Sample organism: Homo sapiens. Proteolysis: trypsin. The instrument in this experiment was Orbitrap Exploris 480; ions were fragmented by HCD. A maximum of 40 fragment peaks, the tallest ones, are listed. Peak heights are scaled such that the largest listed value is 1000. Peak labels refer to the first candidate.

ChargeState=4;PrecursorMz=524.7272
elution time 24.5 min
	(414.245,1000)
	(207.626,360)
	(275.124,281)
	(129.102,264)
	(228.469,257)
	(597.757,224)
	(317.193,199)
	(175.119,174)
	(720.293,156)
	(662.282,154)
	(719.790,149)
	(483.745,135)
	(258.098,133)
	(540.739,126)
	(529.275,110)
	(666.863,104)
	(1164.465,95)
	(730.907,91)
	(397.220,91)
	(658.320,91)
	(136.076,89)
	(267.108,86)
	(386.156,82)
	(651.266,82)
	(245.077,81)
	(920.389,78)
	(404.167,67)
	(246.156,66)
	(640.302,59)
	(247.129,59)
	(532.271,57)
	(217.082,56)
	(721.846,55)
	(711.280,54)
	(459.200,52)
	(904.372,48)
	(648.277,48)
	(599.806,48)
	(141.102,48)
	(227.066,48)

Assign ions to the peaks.
m/z 175.12: y1 +R
m/z 246.16: y2 +A
m/z 317.19: y3 +A
m/z 414.25: y4 +P
m/z 207.63: y4^2+
m/z 529.28: y5 +D
m/z 658.32: y6 +E
m/z 275.12: b2 +HH
m/z 404.17: b3 +E
m/z 459.20: b7^2+
m/z 540.74: b8^2+ +Y
m/z 597.76: b9^2+ +N
m/z 662.28: b10^2+ +E
m/z 719.79: b11^2+ +D
m/z 397.22: y4-17
m/z 640.30: y6-18
m/z 386.16: b3-18
m/z 711.28: b11-17^2+
m/z 247.13: a2
m/z 217.08: int(ED-28)
m/z 227.07: int(ED-18)
m/z 245.08: int(ED)
m/z 267.11: int(HE)
m/z 136.08: imm Y
m/z 720.29: b11^2+ isotope

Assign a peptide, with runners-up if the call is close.
HHEMPREYNEDEDPAAR (secure, 99%)